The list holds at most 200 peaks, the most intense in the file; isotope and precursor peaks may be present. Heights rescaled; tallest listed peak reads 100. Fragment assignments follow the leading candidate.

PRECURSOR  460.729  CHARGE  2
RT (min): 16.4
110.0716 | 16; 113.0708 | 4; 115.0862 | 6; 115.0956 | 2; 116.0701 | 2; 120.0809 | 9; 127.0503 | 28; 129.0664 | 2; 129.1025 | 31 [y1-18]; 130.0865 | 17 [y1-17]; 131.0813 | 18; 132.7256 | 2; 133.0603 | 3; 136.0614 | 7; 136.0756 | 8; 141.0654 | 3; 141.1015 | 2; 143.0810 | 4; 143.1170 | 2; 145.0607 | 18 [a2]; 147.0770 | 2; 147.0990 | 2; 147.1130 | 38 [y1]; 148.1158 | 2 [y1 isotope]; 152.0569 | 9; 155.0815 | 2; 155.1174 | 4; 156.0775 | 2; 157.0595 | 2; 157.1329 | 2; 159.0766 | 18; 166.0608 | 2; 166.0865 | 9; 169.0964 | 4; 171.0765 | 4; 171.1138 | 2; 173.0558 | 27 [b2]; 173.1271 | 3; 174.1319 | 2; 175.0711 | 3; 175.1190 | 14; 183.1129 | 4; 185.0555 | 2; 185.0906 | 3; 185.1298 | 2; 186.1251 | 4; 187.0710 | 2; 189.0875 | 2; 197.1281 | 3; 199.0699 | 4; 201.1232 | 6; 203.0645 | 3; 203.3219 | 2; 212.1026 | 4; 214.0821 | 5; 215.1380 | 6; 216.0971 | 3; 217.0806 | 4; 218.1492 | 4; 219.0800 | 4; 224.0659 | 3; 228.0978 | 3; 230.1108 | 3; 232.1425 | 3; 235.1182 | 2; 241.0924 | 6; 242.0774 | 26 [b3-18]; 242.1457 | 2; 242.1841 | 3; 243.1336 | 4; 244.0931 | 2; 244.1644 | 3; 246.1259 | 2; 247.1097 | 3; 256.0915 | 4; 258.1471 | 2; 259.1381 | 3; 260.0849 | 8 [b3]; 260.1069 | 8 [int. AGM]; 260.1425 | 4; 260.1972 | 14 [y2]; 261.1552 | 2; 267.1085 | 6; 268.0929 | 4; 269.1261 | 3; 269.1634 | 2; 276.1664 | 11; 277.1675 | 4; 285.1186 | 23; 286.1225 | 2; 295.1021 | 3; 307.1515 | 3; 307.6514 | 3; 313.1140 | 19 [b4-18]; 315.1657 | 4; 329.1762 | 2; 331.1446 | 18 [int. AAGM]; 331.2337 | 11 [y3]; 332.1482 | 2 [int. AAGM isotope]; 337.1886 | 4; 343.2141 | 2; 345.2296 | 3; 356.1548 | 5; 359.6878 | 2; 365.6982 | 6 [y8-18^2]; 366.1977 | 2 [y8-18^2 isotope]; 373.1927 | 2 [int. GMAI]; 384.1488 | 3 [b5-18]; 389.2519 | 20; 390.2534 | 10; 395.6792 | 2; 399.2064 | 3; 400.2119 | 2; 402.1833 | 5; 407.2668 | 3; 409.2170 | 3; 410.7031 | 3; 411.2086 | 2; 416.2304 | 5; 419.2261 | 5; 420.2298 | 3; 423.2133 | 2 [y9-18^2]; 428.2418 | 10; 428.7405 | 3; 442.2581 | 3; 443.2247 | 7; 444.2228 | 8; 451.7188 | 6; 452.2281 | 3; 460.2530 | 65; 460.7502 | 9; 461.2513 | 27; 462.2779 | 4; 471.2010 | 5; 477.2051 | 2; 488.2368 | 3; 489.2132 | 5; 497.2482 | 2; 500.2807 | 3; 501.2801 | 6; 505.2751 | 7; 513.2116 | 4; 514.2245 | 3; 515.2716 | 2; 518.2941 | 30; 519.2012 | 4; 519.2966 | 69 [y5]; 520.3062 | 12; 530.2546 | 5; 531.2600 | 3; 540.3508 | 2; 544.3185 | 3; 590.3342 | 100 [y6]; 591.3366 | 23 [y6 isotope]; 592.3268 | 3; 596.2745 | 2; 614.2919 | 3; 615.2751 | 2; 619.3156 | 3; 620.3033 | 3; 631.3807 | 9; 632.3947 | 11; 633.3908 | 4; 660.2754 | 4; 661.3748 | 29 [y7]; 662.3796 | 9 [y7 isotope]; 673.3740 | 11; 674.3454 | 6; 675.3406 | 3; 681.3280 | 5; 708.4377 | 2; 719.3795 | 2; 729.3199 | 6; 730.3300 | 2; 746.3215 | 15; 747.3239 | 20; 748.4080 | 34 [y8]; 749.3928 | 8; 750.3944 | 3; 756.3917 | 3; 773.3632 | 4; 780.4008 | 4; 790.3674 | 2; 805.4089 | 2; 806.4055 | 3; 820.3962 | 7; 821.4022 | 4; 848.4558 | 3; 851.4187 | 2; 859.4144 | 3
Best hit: GDSAAGMAIK
Confidence: secure
Chemical formula: C37H65N11O14S | Monoisotopic mass: 919.4433 Da | Explained intensity: 37% | Bond coverage: 7 of 9 | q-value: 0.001 | Protein match: Hypoxia up-regulated protein 1 (Hyou1, Q9JKR6) | Protein positions: 82-91 | Organism: Mus musculus

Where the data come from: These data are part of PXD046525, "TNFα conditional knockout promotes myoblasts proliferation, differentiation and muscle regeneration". Source species: Mus musculus. Sample conditions: material: primary myoblasts; genotype: floxed control (Tnf flox); time: 2 days differentiation; extract: cytoplasmic protein fraction. Digestion was done with trypsin. MS/MS on Orbitrap Exploris 480, fragmentation by HCD.